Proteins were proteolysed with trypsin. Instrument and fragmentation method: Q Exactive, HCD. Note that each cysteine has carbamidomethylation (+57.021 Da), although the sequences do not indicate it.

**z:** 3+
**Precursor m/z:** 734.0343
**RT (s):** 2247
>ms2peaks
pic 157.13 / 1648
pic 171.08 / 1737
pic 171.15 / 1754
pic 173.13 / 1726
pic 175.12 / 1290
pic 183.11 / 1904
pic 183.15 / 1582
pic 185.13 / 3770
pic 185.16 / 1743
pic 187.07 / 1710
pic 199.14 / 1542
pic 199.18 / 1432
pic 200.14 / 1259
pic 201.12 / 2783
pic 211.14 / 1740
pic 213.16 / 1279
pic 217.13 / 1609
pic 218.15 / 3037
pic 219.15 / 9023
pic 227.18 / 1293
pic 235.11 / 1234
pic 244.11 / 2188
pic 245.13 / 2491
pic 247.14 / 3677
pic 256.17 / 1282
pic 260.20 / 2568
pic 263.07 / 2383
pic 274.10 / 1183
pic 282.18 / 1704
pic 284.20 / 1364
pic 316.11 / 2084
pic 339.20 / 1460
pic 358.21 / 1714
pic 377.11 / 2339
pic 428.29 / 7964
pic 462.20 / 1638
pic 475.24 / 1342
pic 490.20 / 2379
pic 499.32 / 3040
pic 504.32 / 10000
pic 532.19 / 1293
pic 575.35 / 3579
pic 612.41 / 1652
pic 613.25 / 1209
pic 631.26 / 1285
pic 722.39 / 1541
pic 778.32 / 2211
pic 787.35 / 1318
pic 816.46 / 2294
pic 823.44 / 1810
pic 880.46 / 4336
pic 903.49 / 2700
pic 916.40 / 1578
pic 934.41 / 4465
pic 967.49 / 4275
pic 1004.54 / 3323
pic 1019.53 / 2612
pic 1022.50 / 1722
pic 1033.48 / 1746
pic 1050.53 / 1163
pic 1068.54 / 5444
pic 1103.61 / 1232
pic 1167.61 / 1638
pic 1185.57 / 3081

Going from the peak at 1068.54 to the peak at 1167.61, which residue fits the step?
Difference 99.07, in line with valine (V) (residue mass 99.07).

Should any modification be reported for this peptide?
Affirmative: oxidation on M16.

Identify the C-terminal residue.
Lysine (K)

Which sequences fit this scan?
#1 VFSEGEEVGVVTSGTM[Oxidation]APFLK, probability 99%

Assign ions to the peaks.
219.15 [a2], 247.14 [b2], 256.17 [VGV internal], 260.20 [y2], 274.10 [SEG internal], 316.11 [EGE internal], 358.21 [PFL internal], 475.24 [y9-18^2], 504.32 [y4], 575.35 [y5], 722.39 [y6], 778.32 [b7], 816.46 [y8-64], 823.44 [y7], 880.46 [y8], 903.49 [y9-64], 916.40 [b9-18], 934.41 [b9], 967.49 [y9], 1004.54 [y10-64], 1033.48 [b10], 1050.53 [y10-18], 1068.54 [y10], 1103.61 [y11-64], 1167.61 [y11]